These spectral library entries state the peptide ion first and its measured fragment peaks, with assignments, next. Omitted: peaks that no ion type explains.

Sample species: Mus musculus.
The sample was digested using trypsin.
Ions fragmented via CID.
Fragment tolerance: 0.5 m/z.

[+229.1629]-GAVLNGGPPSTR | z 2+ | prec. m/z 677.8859
287.19 <573> [b1]
330.29 <587> [a2]
358.27 <1321> [b2]
429.23 <695> [a3]
443.21 <281> [y4-NH3]
457.26 <2600> [b3]
540.29 <878> [y5-NH3]
557.28 <997> [y5]
570.37 <1823> [b4]
614.27 <474> [y6]
653.38 <475> [y7-H2O]
669.10 <10000> [p-H2O++]
671.19 <1096> [y7]
672.07 <307> [y7 iso1]
684.34 <1528> [b5]
741.25 <718> [b6]
785.30 <1857> [y8]
798.43 <4492> [b7]
997.41 <1204> [y10]
1068.48 <544> [y11]
Confidence: confident

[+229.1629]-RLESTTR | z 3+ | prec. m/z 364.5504
175.11 <3027> [y1]
314.91 <10000> [b3++]
408.72 <1993> [b5++]
499.21 <1956> [b2]
Confidence: confident